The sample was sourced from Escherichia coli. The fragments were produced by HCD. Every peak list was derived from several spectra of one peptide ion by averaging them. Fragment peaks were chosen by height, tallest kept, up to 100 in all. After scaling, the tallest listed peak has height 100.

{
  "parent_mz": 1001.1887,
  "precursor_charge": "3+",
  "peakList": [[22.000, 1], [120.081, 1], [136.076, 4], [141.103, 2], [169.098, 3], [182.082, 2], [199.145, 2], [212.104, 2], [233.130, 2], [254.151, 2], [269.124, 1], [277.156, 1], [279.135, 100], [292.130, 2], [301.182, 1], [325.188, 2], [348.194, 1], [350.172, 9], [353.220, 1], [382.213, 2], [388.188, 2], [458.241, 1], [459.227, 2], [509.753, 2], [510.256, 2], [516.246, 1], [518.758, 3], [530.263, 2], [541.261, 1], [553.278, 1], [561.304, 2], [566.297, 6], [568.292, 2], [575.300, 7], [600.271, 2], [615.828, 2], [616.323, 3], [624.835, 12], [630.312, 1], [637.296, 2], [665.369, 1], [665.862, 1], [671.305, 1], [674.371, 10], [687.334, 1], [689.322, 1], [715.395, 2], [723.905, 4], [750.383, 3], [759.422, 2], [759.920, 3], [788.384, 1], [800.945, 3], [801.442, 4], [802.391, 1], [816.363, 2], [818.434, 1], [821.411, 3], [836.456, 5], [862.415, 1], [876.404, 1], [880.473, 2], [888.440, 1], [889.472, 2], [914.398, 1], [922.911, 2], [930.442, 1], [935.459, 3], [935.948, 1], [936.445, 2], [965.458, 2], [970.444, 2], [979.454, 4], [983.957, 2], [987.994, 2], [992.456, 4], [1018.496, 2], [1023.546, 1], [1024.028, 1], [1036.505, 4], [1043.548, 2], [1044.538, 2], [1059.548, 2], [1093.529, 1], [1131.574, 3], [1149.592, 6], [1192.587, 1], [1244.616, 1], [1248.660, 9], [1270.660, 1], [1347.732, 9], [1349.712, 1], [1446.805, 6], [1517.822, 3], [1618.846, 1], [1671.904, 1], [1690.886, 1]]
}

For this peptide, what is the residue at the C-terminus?
That is tyrosine (Y).

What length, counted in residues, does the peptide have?
Number of residues: 29.

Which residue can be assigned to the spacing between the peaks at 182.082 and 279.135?
The residue matching the gap of 97.053 is proline (P), residue mass 97.053.

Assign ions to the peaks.
182.08: y1
279.14: y2
350.17: y3
637.30: b6
750.38: b7
821.41: b8
935.46: b9
1036.51: b10
518.76: b10++
1149.59: b11
575.30: b11++
1248.66: b12
624.84: b12++
1347.73: b13
674.37: b13++
1446.81: b14
723.91: b14++
759.42: b15++
459.23: b9-H2O++
1018.50: b10-H2O
509.75: b10-H2O++
1131.57: b11-H2O
566.30: b11-H2O++
615.83: b12-H2O++
616.32: b12-NH3++
665.37: b13-H2O++
715.40: b14-NH3++
800.95: b16-H2O++
1671.90: b17-H2O
836.46: b17-H2O++
880.47: b18-NH3++
1024.03: b21-NH3++
1059.55: b22-NH3++
141.10: AP-CO internal
169.10: AP internal
199.15: VV internal
277.16: YL internal
292.13: QY internal
348.19: YLA internal
136.08: Imm-Y
510.26: b10-H2O++ M+1
665.86: b13-H2O++ M+1
759.92: b15++ M+1
801.44: b16-H2O++ M+1

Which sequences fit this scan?
LEEHGALANTIVVVATASESAALQYLAPY
Confidence: near certain, 99%

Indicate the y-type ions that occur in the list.
y1, y2 and y3.

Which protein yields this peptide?
ATP synthase subunit alpha (atpA, P0ABB0), residues 212 to 240.

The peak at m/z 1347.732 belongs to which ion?
Peak at m/z 1347.732, assigned b13: the first 13 residues (LEEHGALANTIVV), charge 1+.